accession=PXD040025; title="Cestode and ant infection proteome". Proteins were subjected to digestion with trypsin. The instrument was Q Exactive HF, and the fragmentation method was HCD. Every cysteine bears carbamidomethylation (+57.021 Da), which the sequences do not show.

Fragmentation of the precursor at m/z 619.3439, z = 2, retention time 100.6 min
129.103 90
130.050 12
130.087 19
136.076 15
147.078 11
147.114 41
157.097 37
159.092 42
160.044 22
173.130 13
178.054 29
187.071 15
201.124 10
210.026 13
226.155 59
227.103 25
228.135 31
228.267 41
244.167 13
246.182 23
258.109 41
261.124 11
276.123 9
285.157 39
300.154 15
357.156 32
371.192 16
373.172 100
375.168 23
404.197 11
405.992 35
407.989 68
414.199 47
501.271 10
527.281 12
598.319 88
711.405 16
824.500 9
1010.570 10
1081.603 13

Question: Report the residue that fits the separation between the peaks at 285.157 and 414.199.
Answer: The gap equals 129.042 and corresponds to glutamate (E), which has a residue mass of 129.043.

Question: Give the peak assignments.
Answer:
147.078  y1
276.123  y2
373.172  y3
501.271  y4
598.319  y5
711.405  y6
824.500  y7
1010.570  y9
1081.603  y10
157.097  b1
228.135  b2
285.157  b3
414.199  b4
527.281  b5
130.050  y1-NH3
258.109  y2-H2O
129.103  a1
187.071  internal GE
226.155  internal PK
227.103  internal PE
300.154  internal GEL
371.192  internal AGEL

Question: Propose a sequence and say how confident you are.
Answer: (+43.01)-LAGELLPKPEQ
Certainty: fairly confident
Alternative assignments: none

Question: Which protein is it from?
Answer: Probable serine/threonine-protein kinase kinX (LOC112459079, A0A6J1QDG5, Temnothorax curvispinosus), residues 504 to 514.

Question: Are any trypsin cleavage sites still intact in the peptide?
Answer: No, none.

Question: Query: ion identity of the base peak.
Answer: The m/z 373.172 peak is y3, meaning the last 3 residues (PEQ), charge 1+.

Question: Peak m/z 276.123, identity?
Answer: m/z 276.123 is labelled y2, which refers to the last 2 residues (EQ), charge 1+.